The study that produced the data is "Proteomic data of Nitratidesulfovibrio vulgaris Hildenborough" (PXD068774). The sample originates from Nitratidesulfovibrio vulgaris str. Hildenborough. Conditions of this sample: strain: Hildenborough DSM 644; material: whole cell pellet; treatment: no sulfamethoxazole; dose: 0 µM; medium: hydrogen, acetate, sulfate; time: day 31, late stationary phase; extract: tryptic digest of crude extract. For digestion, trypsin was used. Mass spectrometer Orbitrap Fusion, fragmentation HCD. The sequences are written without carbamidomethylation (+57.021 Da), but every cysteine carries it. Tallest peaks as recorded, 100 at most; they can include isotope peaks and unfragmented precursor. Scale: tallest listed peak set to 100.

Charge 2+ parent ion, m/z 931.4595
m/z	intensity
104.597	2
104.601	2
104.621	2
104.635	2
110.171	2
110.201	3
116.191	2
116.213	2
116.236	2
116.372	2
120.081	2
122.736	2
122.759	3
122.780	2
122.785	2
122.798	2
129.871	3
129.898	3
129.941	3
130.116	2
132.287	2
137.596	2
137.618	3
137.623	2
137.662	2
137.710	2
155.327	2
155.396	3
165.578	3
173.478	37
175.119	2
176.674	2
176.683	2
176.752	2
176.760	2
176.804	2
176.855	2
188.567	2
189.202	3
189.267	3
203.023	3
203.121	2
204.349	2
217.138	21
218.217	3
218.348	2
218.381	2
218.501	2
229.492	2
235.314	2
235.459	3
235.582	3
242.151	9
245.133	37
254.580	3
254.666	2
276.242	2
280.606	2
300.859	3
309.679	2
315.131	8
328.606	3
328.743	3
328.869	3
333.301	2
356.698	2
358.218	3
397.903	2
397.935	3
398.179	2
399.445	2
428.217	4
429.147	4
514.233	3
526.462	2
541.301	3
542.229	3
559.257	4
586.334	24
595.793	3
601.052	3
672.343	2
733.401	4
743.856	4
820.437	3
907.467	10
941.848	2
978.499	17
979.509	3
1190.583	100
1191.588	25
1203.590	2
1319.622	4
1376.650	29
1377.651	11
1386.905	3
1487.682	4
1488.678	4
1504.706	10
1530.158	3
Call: MLIQGEPDASSFPSGGLR (confidence 99%)
Mods: none
Elemental formula: C80H128N22O27S
Monoisotopic mass: 1860.9040 Da
Share of listed intensity explained: 61%
Cleavages seen: 11 of 17
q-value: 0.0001
Species: Nitratidesulfovibrio vulgaris
Peak annotations: 1190.583 (y12), 245.133 (b2), 1376.650 (y14), 1191.588 (y12 M+1), 586.334 (y6), 217.138 (a2), 978.499 (y10), 1377.651 (y14 M+1), 907.467 (y9), 1504.706 (y15), 242.151 (internal-IQ), 315.131 (internal-QGE), 733.401 (y7), 1487.682 (y15-NH3), 1488.678 (y15-NH3 M+1), 1319.622 (y13), 428.217 (internal-IQGE), 743.856 (y15-H2O++), 820.437 (y8), 979.509 (y10 M+1), 595.793 (y12++), 358.218 (b3), 672.343 (b6), 175.119 (y1), 120.081 (immonium F)